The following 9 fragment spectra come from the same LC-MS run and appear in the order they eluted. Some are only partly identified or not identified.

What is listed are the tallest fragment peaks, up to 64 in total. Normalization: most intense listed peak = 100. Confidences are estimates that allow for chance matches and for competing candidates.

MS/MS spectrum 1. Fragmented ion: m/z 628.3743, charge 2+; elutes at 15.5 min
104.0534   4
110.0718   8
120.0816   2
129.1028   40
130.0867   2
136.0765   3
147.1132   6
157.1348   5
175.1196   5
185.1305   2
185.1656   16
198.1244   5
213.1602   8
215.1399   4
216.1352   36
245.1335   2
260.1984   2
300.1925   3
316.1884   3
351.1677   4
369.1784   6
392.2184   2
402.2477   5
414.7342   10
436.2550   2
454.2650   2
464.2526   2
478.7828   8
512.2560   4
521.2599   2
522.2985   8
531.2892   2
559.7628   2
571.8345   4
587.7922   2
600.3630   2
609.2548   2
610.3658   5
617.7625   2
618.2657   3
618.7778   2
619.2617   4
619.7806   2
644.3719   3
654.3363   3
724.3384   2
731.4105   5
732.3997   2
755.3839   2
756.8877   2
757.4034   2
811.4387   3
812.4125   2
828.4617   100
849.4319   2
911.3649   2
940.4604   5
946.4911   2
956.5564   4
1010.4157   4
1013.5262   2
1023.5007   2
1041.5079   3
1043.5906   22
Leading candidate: LVSKPSLEGVAR, probability 99%
Marked peaks: {"175.1196": "y1", "402.2477": "y4", "531.2892": "y5", "644.3719": "y6", "731.4105": "y7", "828.4617": "y8", "414.7342": "y8 2+", "956.5564": "y9", "478.7828": "y9 2+", "1043.5906": "y10", "522.2985": "y10 2+", "571.8345": "y11 2+", "213.1602": "b2", "300.1925": "b3", "811.4387": "y8-NH3", "185.1656": "a2", "198.1244": "int SK-H2O", "216.1352": "int SK"}

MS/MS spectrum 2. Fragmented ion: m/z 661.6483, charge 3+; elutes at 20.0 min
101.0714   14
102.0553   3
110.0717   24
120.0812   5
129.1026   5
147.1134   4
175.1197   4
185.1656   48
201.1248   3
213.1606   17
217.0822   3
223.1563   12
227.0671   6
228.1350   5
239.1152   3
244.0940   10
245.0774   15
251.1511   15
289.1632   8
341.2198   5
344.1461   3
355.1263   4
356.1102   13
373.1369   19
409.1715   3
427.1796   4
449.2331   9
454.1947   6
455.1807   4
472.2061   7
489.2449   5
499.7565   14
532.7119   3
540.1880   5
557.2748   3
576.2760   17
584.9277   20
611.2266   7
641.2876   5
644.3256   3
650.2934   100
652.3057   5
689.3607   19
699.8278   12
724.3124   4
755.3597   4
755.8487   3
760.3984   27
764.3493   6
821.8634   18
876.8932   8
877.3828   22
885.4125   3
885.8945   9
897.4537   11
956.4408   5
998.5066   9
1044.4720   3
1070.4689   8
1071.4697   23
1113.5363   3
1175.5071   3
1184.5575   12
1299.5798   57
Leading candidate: unknown

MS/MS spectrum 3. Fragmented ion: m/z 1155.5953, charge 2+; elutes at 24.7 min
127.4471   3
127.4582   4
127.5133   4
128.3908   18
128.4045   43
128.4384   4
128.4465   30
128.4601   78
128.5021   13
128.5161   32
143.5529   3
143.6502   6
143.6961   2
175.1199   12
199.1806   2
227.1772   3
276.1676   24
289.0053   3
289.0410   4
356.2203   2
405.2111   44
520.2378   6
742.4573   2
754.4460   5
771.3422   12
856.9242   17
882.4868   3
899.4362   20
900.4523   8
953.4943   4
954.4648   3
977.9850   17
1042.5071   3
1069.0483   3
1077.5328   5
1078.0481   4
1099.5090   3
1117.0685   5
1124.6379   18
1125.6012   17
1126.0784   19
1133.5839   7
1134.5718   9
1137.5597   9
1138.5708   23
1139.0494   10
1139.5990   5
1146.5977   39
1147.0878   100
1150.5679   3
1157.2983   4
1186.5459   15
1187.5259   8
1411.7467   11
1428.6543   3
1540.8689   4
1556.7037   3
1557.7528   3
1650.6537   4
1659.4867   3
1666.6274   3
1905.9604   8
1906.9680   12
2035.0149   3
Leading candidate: LLELERQLESAEKGGHDETR, probability 99%
Marked peaks: {"175.1199": "y1", "276.1676": "y2", "405.2111": "y3", "520.2378": "y4", "771.3422": "y7", "899.4362": "y8", "1099.5090": "y10", "1186.5459": "y11", "1428.6543": "y13", "856.9242": "y15 2+", "977.9850": "y17 2+", "1042.5071": "y18 2+", "227.1772": "b2", "356.2203": "b3", "754.4460": "b6", "1124.6379": "b9", "1411.7467": "b12", "1905.9604": "b17", "953.4943": "b17 2+", "2035.0149": "b18", "199.1806": "a2", "1146.5977": "parent-H2O 2+", "1147.0878": "parent-NH3 2+", "1906.9680": "b17 M+1"}

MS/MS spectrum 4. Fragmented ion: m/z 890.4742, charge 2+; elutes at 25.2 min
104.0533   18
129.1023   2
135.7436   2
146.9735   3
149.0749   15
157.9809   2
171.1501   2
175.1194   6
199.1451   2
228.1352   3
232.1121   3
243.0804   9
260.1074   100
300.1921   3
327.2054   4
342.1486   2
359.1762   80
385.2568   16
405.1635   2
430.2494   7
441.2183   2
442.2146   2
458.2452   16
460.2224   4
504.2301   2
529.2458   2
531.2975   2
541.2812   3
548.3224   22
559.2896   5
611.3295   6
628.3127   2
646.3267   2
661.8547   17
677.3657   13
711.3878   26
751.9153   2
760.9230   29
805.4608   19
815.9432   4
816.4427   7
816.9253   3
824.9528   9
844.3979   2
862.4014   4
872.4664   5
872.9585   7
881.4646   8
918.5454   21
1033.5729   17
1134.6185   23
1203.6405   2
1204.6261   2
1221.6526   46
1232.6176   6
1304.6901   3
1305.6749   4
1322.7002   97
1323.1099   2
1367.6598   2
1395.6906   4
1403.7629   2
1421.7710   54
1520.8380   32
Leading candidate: MQVVTSTDIKEYPLR, probability 99%
Marked peaks: {"175.1194": "y1", "385.2568": "y3", "548.3224": "y4", "677.3657": "y5", "805.4608": "y6", "918.5454": "y7", "1033.5729": "y8", "1134.6185": "y9", "1221.6526": "y10", "611.3295": "y10 2+", "1322.7002": "y11", "661.8547": "y11 2+", "1421.7710": "y12", "711.3878": "y12 2+", "1520.8380": "y13", "760.9230": "y13 2+", "824.9528": "y14 2+", "260.1074": "b2", "359.1762": "b3", "458.2452": "b4", "559.2896": "b5", "646.3267": "b6", "862.4014": "b8", "1232.6176": "b11", "1395.6906": "b12", "531.2975": "y4-NH3", "1203.6405": "y10-H2O", "1204.6261": "y10-NH3", "1304.6901": "y11-H2O", "1305.6749": "y11-NH3", "1403.7629": "y12-H2O", "751.9153": "y13-H2O 2+", "815.9432": "y14-H2O 2+", "816.4427": "y14-NH3 2+", "243.0804": "b2-NH3", "342.1486": "b3-NH3", "441.2183": "b4-NH3", "541.2812": "b5-H2O", "628.3127": "b6-H2O", "844.3979": "b8-H2O", "232.1121": "a2", "430.2494": "a4", "881.4646": "parent-H2O 2+", "171.1501": "int VV-CO", "199.1451": "int VV", "228.1352": "int QV", "300.1921": "int VVT", "327.2054": "int QVV", "405.1635": "int TSTD", "104.0533": "M immonium"}

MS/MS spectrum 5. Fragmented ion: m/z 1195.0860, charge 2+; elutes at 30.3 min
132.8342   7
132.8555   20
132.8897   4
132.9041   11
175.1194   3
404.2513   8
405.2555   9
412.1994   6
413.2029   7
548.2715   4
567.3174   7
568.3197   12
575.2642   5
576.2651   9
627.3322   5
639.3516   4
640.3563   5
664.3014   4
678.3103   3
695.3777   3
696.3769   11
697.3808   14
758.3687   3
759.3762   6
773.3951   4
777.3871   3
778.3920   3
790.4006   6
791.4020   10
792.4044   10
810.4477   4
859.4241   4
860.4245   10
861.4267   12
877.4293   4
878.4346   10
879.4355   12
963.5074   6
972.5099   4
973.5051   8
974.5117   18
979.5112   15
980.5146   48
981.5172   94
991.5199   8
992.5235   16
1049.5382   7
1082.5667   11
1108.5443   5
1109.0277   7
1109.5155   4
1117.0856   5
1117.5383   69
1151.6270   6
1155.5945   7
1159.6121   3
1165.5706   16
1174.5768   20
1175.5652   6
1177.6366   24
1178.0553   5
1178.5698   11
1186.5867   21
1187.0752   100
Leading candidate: RMENFIEEQQFFAGRYPAR, probability 60% / anything else, probability 40%
Marked peaks: {"175.1194": "y1", "678.3103": "b5", "791.4020": "b6", "773.3951": "y7-NH3", "1186.5867": "parent-NH3 2+"}

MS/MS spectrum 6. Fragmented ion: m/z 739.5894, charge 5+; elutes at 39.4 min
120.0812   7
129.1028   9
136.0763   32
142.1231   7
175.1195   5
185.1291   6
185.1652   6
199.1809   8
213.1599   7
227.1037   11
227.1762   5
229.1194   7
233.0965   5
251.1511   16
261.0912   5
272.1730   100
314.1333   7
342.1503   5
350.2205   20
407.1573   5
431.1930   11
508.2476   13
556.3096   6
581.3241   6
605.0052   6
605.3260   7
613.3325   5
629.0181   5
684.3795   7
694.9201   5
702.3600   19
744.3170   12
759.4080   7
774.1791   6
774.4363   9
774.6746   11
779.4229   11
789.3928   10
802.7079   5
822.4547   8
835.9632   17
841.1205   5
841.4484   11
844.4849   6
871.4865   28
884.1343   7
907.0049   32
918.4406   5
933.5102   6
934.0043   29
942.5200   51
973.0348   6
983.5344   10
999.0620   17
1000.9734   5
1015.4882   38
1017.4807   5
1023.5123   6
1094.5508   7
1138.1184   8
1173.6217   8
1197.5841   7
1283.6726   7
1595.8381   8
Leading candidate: VLLFEGRPHHLGGSGLAAALYDAYGLPESPAFDPR, probability 90%
Marked peaks: {"175.1195": "y1", "272.1730": "y2", "702.3600": "y6", "789.3928": "y7", "918.4406": "y8", "1015.4882": "y9", "508.2476": "y9 2+", "213.1599": "b2", "779.4229": "b15 2+", "835.9632": "b16 2+", "871.4865": "b17 2+", "581.3241": "b17 3+", "907.0049": "b18 2+", "605.0052": "b18 3+", "942.5200": "b19 2+", "999.0620": "b20 2+", "1138.1184": "b22 2+", "1173.6217": "b23 2+", "1283.6726": "b25 2+", "933.5102": "b19-H2O 2+", "934.0043": "b19-NH3 2+", "185.1652": "a2", "185.1291": "int LA", "199.1809": "int LL-CO", "227.1037": "int PE", "227.1762": "int LL", "251.1511": "int HL", "314.1333": "int PES", "407.1573": "int DAYG", "431.1930": "int PAFD", "120.0812": "F immonium", "136.0763": "Y immonium"}

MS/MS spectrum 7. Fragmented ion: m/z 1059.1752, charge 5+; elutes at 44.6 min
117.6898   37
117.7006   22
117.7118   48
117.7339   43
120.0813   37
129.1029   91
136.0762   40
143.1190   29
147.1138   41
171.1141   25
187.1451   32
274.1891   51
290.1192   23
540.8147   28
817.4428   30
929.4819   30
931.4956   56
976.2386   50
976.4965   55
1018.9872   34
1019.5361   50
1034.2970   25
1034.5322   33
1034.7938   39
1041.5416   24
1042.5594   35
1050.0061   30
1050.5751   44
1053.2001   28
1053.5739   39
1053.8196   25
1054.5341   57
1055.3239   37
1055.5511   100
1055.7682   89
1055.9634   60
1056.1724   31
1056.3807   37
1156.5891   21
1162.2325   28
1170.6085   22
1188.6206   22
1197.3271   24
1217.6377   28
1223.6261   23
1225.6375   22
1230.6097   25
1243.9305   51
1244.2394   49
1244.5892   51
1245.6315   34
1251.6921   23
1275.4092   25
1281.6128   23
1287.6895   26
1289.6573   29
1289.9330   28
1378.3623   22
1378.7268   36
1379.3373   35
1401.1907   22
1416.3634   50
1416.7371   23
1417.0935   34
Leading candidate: unknown

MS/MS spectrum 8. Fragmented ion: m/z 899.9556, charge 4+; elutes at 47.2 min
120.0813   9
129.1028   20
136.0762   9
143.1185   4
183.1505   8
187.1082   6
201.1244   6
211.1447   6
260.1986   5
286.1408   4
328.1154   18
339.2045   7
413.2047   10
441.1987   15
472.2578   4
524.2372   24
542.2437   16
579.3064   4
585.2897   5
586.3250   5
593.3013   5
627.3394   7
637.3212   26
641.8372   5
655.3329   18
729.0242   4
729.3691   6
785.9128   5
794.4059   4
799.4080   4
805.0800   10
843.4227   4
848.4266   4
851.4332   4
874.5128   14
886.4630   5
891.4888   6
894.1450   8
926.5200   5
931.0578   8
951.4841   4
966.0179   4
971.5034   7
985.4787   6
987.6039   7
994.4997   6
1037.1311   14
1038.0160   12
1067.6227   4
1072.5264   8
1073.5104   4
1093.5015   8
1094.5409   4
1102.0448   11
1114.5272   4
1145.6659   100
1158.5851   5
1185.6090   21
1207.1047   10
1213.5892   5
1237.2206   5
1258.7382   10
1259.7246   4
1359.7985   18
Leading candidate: not identified

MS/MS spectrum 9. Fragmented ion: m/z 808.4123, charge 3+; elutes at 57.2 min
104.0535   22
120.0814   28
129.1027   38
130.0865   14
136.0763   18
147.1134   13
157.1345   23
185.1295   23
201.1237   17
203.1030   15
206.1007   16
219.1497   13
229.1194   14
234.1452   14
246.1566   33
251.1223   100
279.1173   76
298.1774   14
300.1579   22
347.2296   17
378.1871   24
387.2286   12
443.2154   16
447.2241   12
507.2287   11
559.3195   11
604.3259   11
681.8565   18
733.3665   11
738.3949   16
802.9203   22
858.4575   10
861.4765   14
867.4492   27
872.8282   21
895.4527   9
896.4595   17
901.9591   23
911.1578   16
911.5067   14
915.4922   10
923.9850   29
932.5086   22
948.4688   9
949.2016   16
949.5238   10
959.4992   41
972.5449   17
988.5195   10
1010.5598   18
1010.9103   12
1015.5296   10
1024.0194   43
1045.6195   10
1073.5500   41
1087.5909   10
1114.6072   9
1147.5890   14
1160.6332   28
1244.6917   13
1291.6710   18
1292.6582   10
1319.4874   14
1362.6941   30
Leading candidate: no peptide assigned
Several fragments fit a peptide of similar m/z: MFVEALEEIAMDIAKEAADLSK [z=3] - y1 147.1134, y2 234.1452, b2 279.1173, y3 347.2296, b3 378.1871, b4 507.2287, y6 604.3259, y9 932.5086, y13 1362.6941

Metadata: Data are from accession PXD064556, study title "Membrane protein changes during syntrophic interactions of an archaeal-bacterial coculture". The study covers Nitratidesulfovibrio vulgaris str. Hildenborough and Methanococcus maripaludis S2. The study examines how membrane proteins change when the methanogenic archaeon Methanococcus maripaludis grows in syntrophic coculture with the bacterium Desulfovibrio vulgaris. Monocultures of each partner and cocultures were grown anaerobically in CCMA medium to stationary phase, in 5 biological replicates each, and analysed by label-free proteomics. The sample: material: whole cells; medium: CCMA medium, anaerobic, 37 °C; time: stationary phase. The enzyme used for digestion was trypsin. Fragmentation by HCD; spectra measured on Orbitrap Exploris 480.